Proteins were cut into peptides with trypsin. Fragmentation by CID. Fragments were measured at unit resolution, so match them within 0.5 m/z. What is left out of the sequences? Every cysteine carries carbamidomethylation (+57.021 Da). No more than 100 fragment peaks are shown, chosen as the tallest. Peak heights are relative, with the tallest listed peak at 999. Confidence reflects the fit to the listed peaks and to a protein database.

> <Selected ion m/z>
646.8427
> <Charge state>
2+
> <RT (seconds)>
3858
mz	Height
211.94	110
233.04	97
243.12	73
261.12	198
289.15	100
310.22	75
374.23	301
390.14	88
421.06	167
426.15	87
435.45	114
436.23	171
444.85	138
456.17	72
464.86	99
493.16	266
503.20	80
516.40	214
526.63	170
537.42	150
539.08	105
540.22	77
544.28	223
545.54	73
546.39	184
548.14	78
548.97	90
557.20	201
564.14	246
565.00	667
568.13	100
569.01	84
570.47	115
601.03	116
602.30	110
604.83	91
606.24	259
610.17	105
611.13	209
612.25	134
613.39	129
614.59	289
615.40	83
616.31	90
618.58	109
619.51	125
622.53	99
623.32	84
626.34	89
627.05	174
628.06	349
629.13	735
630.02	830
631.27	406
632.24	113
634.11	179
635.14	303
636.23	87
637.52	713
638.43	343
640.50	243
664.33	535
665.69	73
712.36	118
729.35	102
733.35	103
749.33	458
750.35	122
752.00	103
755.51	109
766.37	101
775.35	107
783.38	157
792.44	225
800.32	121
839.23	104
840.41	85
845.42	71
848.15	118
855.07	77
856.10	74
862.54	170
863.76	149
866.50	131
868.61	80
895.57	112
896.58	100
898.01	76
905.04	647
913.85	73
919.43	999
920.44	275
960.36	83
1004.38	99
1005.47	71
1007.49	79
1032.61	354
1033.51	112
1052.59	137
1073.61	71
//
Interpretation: M[+15.9949]LLGLNAAGFGGR, probability 99%
Mods: oxidation on M1
Mass error: +0.1 ppm
Intensity explained: 33%
Bond coverage: 9 of 12
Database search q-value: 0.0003
Order taken from the database: M1-L2, G11-R13
Annotation:
y(10) 919.43
p-H2O^2 637.52
y(8) 749.33
y(11) 1032.61
y(7) 635.14
b(3) 374.23
y(10)+i 920.44
y(5) 493.16
y(6) 564.14
b(5) 544.28
b(2) 261.12
y(4) 436.23
y(9) 862.54
b(8)-NH3 783.38
y(8)+i 750.35
b(8) 800.32
b(7)-NH3 712.36
y(11)+i 1033.51
b(7) 729.35
y(3) 289.15
b(10) 1004.38
a(2) 233.04
y(7)+i 636.23
b(2)-H2O 243.12
b(10)+i 1005.47
y(9)-NH3 845.42